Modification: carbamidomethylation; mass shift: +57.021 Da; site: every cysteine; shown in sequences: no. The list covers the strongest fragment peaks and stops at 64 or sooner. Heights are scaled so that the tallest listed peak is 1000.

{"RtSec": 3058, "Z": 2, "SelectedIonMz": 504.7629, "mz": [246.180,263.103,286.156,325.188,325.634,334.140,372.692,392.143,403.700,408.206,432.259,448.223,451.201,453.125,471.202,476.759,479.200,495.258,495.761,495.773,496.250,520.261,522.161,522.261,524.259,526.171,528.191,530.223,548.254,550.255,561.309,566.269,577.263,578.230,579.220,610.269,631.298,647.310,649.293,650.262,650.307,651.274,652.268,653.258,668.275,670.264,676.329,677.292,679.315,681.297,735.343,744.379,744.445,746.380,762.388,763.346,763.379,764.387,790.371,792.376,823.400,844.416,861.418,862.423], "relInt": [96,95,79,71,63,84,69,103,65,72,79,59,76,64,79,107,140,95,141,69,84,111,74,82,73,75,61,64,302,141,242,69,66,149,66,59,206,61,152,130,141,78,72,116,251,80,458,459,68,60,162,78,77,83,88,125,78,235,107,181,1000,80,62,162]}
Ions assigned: {"823.40": "y6", "676.33": "y5", "561.31": "y4", "735.34": "a6", "862.42": "b7", "578.23": "FDEW internal", "495.76": "p-H2O++", "763.35": "b6", "392.14": "FDE internal", "246.18": "y2", "496.25": "p-NH3++", "432.26": "y3", "577.26": "b5", "530.22": "DEWV internal", "448.22": "b4"}
Peptide: GKFDEWVK
Estimated probability: 0.99
Backbone bonds with an ion: 6 of 7 | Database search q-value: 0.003 | Order not fixed by the main ion series: G1-K2

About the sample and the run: The sample was taken from Adineta vaga. Sample conditions: material: whole animal soluble protein extract. Peptides were generated by digestion with trypsin. Instrument = timsTOF Pro.